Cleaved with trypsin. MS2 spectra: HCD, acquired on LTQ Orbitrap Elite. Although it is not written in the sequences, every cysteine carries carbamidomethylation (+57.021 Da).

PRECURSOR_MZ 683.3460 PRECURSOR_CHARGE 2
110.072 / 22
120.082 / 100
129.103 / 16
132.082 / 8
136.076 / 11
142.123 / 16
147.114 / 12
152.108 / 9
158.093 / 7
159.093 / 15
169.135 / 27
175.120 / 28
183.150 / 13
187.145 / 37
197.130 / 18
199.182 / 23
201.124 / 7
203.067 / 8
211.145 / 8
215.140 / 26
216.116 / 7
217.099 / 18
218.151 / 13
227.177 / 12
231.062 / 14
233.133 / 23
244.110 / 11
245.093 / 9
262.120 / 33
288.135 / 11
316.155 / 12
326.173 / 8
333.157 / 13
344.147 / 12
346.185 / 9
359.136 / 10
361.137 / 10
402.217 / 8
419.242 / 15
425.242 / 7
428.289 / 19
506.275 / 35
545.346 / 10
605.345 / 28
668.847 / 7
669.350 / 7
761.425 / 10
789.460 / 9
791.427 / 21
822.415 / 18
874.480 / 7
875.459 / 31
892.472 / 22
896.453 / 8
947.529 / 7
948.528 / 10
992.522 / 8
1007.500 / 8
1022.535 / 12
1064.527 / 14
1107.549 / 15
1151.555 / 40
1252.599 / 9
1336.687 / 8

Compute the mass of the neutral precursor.
The calculation (m/z − 1.00728) × 2 returns 1364.677 Da.

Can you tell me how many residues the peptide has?
Number of residues: 12.

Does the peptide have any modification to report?
No, there is none to report.

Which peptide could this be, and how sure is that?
{"LTSGDTWVSPFR": "99%"}

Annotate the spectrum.
175.12 [y1]; 419.24 [y3]; 506.28 [y4]; 605.35 [y5]; 791.43 [y6]; 892.47 [y7]; 1007.50 [y8]; 1064.53 [y9]; 1151.56 [y10]; 1252.60 [y11]; 215.14 [b2]; 158.09 [y1-NH3]; 402.22 [y3-NH3]; 197.13 [b2-H2O]; 187.15 [a2]; 288.14 [int(TW)]; 361.14 [int(TSGD)]; 120.08 [imm F]; 159.09 [imm W]